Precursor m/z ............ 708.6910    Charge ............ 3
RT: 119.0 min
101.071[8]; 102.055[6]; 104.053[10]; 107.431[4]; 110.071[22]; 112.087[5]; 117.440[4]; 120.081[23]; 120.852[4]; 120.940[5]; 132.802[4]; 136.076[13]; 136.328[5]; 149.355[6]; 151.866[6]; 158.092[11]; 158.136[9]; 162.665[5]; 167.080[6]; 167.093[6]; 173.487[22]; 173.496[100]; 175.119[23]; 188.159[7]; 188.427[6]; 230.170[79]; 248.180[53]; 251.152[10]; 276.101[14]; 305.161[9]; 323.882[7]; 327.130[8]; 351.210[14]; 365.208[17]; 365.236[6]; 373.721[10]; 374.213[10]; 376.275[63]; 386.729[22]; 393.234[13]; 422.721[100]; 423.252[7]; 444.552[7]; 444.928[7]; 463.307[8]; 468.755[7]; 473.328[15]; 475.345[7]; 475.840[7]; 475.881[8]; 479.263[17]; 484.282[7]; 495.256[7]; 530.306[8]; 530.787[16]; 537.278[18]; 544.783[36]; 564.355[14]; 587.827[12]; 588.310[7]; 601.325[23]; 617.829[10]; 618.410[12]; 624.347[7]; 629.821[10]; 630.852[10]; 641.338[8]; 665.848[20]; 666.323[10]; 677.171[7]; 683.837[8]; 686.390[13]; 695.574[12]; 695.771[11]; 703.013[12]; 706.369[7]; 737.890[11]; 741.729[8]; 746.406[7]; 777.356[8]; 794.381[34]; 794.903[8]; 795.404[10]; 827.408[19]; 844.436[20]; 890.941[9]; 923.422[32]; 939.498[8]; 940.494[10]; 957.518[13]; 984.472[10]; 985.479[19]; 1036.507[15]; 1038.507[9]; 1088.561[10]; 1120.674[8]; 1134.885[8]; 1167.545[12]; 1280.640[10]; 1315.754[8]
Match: (tmt)-DRVEDLMLEQESQFR - 99%
Elemental formula: C87[13C]4H147N24[15N]O31S
Monoisotopic mass: 2123.0520 Da
Error: -0.4 ppm
Share of listed intensity explained: 43%
Cleavages seen: 10 of 14
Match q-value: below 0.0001
Measured neutral mass: 2123.051 Da
Fragment annotation: 422.721 -> b5 2+, 230.170 -> intact tag, 544.783 -> b7 2+, 794.381 -> y6, 923.422 -> y7, 120.081 -> imm. F, 601.325 -> b8 2+, 175.119 -> y1, 665.848 -> b9 2+, 844.436 -> b5, 827.408 -> b5-NH3, 537.278 -> y4, 365.208 -> b4 2+, 479.263 -> b6 2+, 1036.507 -> y8, 957.518 -> b6, 1167.545 -> y9, 703.013 -> p-NH3 3+, 158.092 -> y1-NH3, 1280.640 -> y10, 251.152 -> b2 2+, 666.323 -> y5, 1088.561 -> b7, 940.494 -> b6-NH3, 104.053 -> imm. M, 305.161 -> y2-NH3, 777.356 -> y6-NH3, 101.071 -> imm. Q, 102.055 -> imm. E, 112.087 -> imm. R-NH3

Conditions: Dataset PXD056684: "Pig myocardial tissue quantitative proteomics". The sample analysed here came from Sus scrofa domesticus. Sample details: strain: Large White; material: myocardial tissue. The protease here was trypsin. MS2 spectra: HCD, acquired on Orbitrap Fusion.